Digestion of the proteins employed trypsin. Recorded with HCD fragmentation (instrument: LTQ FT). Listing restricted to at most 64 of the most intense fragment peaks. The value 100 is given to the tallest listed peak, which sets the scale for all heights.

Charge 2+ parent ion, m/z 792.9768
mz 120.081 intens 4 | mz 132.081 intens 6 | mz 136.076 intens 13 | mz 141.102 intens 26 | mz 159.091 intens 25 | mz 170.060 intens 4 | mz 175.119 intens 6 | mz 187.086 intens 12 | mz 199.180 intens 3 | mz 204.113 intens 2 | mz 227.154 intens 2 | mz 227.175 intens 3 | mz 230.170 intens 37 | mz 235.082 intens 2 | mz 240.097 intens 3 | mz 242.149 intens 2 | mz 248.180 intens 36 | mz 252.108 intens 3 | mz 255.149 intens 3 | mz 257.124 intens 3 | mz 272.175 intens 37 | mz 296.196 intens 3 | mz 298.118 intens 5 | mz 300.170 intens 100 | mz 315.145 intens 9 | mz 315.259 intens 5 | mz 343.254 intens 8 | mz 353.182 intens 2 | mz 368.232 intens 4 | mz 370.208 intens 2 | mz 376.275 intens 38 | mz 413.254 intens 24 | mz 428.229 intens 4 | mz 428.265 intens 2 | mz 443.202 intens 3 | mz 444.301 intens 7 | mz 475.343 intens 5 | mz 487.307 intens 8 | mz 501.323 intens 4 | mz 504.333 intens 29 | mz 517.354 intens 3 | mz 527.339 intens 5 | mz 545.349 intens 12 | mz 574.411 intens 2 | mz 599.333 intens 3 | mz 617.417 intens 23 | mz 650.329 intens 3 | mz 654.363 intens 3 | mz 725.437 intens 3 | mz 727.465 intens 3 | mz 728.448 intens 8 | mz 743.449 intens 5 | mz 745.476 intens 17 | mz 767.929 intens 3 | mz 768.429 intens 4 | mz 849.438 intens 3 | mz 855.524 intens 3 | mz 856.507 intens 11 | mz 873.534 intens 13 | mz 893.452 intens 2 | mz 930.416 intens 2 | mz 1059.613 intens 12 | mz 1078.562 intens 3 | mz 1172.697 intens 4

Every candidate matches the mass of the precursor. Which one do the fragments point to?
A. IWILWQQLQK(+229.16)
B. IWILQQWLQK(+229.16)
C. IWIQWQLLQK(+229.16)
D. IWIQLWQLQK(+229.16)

A (IWILWQQLQK(+229.16)). b and y ions that find a matching peak: 9 for A, 7 for B, 6 for C and 7 for D.

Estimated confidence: 99%
Labelled peaks:
b2	300.170
y1	376.275
cleaved tag	230.170
a2	272.175
y2	504.333
imm(W)	159.091
b3	413.254
y3	617.417
y4	745.476
y5	873.534
y6	1059.613
y5-17	856.507
internal WQ	315.145
y4-17	728.448
y2-17	487.307
y7	1172.697
internal LWQ	428.229
y4-18	727.465
internal QQ	257.124
internal IL	227.175
internal WQQ	443.202
internal WILW	599.333
internal IL-28	199.180
internal QL	242.149
internal QQL	370.208